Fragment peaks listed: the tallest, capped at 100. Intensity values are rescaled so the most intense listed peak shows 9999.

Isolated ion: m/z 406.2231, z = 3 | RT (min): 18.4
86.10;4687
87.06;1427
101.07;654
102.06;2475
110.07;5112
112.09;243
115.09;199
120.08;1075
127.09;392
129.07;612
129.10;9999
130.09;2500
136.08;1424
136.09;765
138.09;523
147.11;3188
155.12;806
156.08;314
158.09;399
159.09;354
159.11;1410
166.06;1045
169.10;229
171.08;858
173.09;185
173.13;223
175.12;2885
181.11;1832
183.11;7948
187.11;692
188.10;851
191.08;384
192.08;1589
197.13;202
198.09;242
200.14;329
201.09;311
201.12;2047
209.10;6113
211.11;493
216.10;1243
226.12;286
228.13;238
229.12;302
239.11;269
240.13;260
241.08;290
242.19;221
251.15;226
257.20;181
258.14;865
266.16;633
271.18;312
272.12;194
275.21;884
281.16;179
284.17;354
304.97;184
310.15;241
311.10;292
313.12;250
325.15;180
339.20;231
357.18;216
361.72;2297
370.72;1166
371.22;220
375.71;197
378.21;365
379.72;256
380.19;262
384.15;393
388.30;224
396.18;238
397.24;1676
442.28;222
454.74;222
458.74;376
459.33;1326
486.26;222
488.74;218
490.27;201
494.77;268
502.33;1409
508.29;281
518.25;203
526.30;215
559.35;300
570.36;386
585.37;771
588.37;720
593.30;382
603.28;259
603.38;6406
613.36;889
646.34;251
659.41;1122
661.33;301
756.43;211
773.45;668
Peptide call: EVNTNAEALKK
P(correct): 99%
Theoretical neutral mass: 1215.6459 Da; Precursor error: +1.3 ppm; Explained intensity: 33%; Bonds covered: 8 of 10; Protein: V-type proton ATPase subunit a (DPMN_026949, A0A9D4RD15); Organism: Dreissena polymorpha; Neutral mass: 1215.647 Da; Order not shown by the fragments: E1-V2, N3-T4
What each peak is:
y1-H2O: 129.10
imm L/I: 86.10
y1: 147.11
y1-NH3: 130.09
a1: 102.06
a2: 201.12
imm N: 87.06
y4: 459.33
y6: 659.41
y2: 275.21
y5: 588.37
y7: 773.45
b2-H2O: 211.11
y5-H2O: 570.36
b2: 229.12
y9++: 494.77
y3: 388.30
y9-NH3++: 486.26
y7-NH3: 756.43
int AEA: 272.12
y2-H2O: 257.20
b3-H2O: 325.15

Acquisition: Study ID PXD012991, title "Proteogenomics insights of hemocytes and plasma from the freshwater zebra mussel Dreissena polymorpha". Species: Dreissena polymorpha. Protease: trypsin. Measured on Q Exactive.